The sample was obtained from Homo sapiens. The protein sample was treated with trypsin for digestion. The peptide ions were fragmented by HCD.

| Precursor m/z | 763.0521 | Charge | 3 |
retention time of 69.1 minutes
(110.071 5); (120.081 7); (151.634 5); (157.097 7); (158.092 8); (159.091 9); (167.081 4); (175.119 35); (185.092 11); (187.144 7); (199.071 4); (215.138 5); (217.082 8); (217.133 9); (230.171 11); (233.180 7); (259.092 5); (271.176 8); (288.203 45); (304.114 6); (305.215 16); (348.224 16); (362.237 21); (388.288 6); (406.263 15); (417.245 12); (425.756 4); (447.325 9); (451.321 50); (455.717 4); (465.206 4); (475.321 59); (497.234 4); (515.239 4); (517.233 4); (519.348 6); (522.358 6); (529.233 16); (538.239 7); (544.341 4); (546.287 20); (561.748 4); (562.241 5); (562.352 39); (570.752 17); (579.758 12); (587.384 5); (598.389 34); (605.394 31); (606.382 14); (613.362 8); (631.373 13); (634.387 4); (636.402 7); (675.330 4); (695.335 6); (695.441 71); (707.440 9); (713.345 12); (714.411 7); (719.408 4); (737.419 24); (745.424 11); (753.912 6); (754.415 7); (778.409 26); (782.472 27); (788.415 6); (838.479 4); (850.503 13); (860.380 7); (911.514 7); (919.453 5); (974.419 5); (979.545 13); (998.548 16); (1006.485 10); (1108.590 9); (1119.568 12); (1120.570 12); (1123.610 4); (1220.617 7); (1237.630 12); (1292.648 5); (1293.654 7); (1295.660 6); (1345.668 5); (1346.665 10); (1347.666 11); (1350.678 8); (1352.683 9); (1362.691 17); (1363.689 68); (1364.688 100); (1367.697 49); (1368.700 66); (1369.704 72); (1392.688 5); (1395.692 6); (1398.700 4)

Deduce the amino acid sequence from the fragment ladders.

Precursor neutral mass is 2286.134 Da (m/z 763.0521, charge state 3+).

y ladder, read from the C-terminal end, beginning with water plus a proton (19.018):
y1 451.321: +432.303 = K(+304.21)
y2 598.389: +147.068 = F
y3 695.441: +97.052 = P
y4 782.472: +87.031 = S
y5 911.514: +129.042 = E
y6 998.548: +87.034 = S
End of the y ladder to MH+: 1288.59 = an unassigned stretch

From the N-terminus, the b series, with one proton (1.007) as its origin:
b1 362.237: +361.230 = G with the terminal +304.21
b2 475.321: +113.084 = L/I
b3 562.352: +87.031 = S
b4 713.345: +150.993 = C(+47.98)
b5 860.380: +147.035 = M(+15.99)
b6 974.419: +114.039 = N

b 974.419 plus y 998.548 differs from the neutral mass plus two protons by 315.18 = an unassigned stretch

So far the sequence reads (+304.21)-GLSC(+47.98)M(+15.99)N[315.18 Da]SESPFK(+304.21), with masses in place of the unread parts. L stands for leucine or isoleucine, which have the same mass.

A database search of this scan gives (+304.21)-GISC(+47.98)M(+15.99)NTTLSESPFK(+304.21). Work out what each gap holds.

- TTL: calculated 315.179, observed 315.18
Peptide mass: 2286.137 Da (calculated).

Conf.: fairly confident, 90%
Peak assignments: {"120.081": "immonium F", "304.114": "int SES", "305.215": "intact tag", "348.224": "y3 2+", "362.237": "b1", "447.325": "a2", "451.321": "y1", "475.321": "b2", "544.341": "b3-H2O", "562.352": "b3", "598.389": "y2", "695.335": "b4-H2O", "695.441": "y3", "713.345": "b4", "782.472": "y4", "860.380": "b5", "911.514": "y5", "974.419": "b6", "998.548": "y6"}